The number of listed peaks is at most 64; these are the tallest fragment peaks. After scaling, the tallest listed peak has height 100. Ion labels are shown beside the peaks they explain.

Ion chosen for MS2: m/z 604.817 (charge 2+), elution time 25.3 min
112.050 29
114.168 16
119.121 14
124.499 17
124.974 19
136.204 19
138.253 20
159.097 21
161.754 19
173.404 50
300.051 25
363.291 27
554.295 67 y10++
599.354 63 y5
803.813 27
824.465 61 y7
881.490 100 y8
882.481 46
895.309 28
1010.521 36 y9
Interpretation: TPEGPQPVEVR (0.99)
PTMs: none; Calculated mass: 1207.6197 Da; Bonds covered: 5 of 10; Source protein: Uncharacterized protein (FEAC_01460, A0A0D8FYK0); Protein positions: 44-54; Precursor neutral mass: 1207.619 Da; Specificity: one end was not made by the enzyme; Order not shown by the fragments: P5-Q6, P7-R11

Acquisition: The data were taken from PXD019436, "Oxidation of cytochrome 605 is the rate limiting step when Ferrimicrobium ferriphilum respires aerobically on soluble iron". Origin (species): Ferrimicrobium acidiphilum DSM 19497. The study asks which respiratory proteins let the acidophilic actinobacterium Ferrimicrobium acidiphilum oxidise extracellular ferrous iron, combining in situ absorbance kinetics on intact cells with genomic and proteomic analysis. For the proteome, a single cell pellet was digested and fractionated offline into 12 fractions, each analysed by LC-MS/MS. Experimental condition: strain: DSM 19497; material: cells. Enzyme: trypsin. Acquisition: HCD on Orbitrap Fusion.